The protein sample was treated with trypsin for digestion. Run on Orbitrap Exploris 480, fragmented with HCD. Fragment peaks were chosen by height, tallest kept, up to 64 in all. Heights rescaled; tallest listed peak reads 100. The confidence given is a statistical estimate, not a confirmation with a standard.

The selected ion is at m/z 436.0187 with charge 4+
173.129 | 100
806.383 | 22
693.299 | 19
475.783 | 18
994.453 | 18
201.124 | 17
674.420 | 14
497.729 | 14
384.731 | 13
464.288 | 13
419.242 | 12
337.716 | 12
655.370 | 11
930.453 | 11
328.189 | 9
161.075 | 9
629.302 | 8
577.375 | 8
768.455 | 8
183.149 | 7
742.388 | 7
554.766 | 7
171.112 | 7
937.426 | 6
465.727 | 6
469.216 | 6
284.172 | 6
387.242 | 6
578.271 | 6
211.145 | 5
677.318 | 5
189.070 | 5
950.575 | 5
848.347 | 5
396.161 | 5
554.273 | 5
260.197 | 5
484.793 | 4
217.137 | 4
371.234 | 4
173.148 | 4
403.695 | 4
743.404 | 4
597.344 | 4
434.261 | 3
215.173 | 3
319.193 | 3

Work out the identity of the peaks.
m/z 260.197: y2 +LK
m/z 464.288: y4 +GF
m/z 577.375: y5 +L
m/z 674.420: y6 +P
m/z 337.716: y6^2+
m/z 211.145: b2 +LP
m/z 419.242: b4 +AH
m/z 655.370: b6 +HV
m/z 328.189: b6^2+
m/z 768.455: b7 +I
m/z 384.731: b7^2+
m/z 434.261: b8^2+ +V
m/z 484.793: b9^2+ +T
m/z 475.783: b9-18^2+
m/z 183.149: a2

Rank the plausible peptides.
LPAHHVIVTVPLGFLK
How sure: almost certain

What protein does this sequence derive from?
Peroxisomal N(1)-acetyl-spermine/spermidine oxidase (Paox, Q8C0L6), residues 271 to 286.

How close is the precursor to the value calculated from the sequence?
Calculated m/z 436.0185 implies an error of +0.4 ppm.

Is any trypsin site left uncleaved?
None present.